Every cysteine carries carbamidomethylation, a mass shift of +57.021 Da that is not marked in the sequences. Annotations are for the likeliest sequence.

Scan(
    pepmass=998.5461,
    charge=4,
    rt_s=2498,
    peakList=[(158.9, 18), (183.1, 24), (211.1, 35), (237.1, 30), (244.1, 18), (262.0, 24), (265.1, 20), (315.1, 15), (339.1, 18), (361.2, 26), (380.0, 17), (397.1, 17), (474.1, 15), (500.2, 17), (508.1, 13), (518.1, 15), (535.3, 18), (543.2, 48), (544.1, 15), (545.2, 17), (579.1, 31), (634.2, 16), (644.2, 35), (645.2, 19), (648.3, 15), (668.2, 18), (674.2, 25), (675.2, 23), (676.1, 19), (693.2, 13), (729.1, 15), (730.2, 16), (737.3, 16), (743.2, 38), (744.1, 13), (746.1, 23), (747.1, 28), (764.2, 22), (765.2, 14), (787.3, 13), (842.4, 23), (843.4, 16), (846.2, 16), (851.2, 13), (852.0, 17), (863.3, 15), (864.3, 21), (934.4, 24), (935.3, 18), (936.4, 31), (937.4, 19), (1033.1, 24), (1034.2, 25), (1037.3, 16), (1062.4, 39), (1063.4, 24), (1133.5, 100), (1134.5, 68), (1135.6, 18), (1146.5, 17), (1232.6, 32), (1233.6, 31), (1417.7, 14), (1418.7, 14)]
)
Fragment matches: y5 543.2, y6 +T 644.2, y7 +V 743.2, y8 +V 842.4, y20++ 1033.1, b2 +IP 211.1, b6 535.3, b7 +V 634.2, b10 +SSQ 936.4, b23++ 1133.5, a2 183.1, b12 or y22++ 1146.5, imm(W) 158.9, y5 13C 544.1, y6 13C 645.2, y7 13C 744.1, y8 13C 843.4, b10 13C 937.4
Putative IDs:
  IPPVGAVSSQPLIQTDPLIPIGAPVMANADWVVTPADLK [0.90]
PTMs: none | Matched intensity: 35% | Bonds covered: 10 of 38 | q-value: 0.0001 | Organism: Drosophila melanogaster | Measured neutral mass: 3990.155 Da

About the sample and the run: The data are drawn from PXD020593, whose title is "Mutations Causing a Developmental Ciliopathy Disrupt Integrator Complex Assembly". The study covers Drosophila melanogaster and Homo sapiens. The sample: strain: S2. Digestion enzyme: trypsin. Instrument: Orbitrap Fusion. Fragment masses are of low resolution, good to about 0.5 m/z.